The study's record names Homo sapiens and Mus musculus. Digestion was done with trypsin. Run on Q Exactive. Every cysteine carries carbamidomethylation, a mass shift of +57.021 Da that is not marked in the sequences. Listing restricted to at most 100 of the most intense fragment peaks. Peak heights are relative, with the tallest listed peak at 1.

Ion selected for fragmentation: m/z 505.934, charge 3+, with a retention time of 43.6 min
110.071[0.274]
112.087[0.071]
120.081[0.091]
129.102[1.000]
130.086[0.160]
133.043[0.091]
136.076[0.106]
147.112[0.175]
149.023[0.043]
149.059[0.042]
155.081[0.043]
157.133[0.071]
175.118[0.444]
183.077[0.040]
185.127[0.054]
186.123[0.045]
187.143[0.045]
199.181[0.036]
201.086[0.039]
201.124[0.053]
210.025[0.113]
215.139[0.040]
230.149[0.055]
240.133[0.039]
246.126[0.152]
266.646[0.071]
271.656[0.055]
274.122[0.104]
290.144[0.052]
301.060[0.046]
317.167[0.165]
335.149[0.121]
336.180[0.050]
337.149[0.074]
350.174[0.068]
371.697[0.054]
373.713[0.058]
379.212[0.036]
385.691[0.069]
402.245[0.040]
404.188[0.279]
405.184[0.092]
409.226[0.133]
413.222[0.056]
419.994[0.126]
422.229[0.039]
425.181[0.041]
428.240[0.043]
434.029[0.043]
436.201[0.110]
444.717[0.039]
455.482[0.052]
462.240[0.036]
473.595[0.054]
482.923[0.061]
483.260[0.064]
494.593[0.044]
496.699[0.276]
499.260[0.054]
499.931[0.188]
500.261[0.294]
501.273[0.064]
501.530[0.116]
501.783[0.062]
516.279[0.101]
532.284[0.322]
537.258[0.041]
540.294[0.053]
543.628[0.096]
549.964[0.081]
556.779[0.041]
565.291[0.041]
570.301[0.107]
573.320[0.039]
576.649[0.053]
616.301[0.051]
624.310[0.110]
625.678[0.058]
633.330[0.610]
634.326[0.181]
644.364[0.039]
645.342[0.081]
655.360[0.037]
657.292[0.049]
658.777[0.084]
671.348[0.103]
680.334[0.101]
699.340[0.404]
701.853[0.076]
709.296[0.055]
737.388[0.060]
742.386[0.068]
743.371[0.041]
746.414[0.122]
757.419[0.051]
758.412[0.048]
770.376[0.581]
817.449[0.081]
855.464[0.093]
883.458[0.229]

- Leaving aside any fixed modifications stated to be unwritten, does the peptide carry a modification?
  No, nothing to report.

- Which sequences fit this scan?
  LNRDAEALTKNDR [99%]

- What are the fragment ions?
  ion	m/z
y1+	175.118
y2+	290.144
y3+	404.188
y4+	532.284
y4++	266.646
y5+	633.330
y5++	317.167
y6+	746.414
y6++	373.713
y7+	817.449
y7++	409.226
y12++	701.853
b4+	499.260
b5+	570.301
b6+	699.340
b6++	350.174
b7+	770.376
b7++	385.691
b8+	883.458
b12++	671.348
y5-NH3+	616.301
a7+	742.386
a8+	855.464
precursor-H2O+++	499.931
precursor-NH3+++	500.261
AL-CO internal	157.133
AE-H2O internal	183.077
AL internal	185.127
LT-CO internal	187.143
AE internal	201.086
LT internal	215.139
TK internal	230.149
immonium R-NH3	112.087

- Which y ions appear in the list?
  y1, y2, y3, y4, y5, y6, y7 and y12.

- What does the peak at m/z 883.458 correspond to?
  The ion observed at m/z 883.458 is b8+. It represents the first 8 residues (LNRDAEAL), charge 1+.